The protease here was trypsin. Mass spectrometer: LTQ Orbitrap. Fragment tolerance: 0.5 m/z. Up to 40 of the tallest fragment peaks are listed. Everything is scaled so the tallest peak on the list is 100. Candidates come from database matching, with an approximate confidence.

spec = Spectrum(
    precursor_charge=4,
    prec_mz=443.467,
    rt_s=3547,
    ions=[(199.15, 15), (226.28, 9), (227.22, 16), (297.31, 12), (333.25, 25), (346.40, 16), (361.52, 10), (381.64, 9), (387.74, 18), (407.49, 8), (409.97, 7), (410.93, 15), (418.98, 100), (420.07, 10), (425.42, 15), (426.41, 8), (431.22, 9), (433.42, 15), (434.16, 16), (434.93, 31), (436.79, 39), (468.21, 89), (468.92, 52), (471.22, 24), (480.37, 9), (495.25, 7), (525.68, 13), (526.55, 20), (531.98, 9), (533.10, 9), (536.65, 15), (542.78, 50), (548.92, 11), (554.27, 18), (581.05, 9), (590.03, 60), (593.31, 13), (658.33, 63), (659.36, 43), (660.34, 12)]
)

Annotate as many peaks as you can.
{"297.31": "y5²⁺", "333.25": "y3", "346.40": "b5²⁺", "407.49": "b3", "409.97": "y7-H2O²⁺", "410.93": "b6²⁺", "418.98": "y7²⁺", "468.21": "b7²⁺", "525.68": "b8²⁺", "554.27": "b4", "590.03": "b9²⁺", "593.31": "y5"}

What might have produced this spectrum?
  RSYFHEDDKFIADK - near certain, 99%

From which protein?
Triosephosphate isomerase (TPI1, P00942), residues 99 to 112.

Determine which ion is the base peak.
The annotation at m/z 418.98 is y7²⁺, which stands for the last 7 residues (DKFIADK), charge 2+.

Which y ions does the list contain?
y3, y5 and y7.